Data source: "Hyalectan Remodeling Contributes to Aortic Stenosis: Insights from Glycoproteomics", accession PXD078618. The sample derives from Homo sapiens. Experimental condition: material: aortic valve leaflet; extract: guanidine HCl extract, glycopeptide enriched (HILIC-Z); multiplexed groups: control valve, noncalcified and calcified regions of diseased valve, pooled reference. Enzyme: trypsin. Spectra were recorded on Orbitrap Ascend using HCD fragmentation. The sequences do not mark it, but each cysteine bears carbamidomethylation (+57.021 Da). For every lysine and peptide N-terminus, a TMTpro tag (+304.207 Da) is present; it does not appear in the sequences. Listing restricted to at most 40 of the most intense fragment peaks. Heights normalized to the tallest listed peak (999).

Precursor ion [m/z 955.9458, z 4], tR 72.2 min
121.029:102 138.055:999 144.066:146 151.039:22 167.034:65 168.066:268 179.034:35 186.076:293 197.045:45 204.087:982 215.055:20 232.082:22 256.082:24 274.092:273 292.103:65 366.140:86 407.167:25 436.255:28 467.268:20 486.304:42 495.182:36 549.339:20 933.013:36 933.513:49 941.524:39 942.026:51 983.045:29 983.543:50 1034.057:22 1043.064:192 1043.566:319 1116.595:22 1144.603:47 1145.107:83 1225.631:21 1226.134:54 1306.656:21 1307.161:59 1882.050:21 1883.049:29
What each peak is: y4 486.304, b1 +M 436.255, b2 +I 549.339, HexNAc fragment oxonium 138.055, HexNAc fragment oxonium 144.066, HexNAc-2H2O oxonium 168.066, HexNAc-H2O oxonium 186.076, HexNAc oxonium 204.087, NeuAc-H2O oxonium 274.092, NeuAc oxonium 292.103, HexHexNAc oxonium 366.140, Y0++ 941.524, Y1++ 1043.064, Y2++ 1144.603, Y3++ 1225.631, Y4++ 1306.656, Y0 1882.050, Y0++ 13C 942.026, Y1++ 13C 1043.566, Y2++ 13C 1145.107, Y3++ 13C 1226.134, Y4++ 13C 1307.161, Y0 13C 1883.049
Candidate sequences:
1) MIENGSLSFLPTLR plus an N-glycan near 1939 Da; its composition is open (0.90)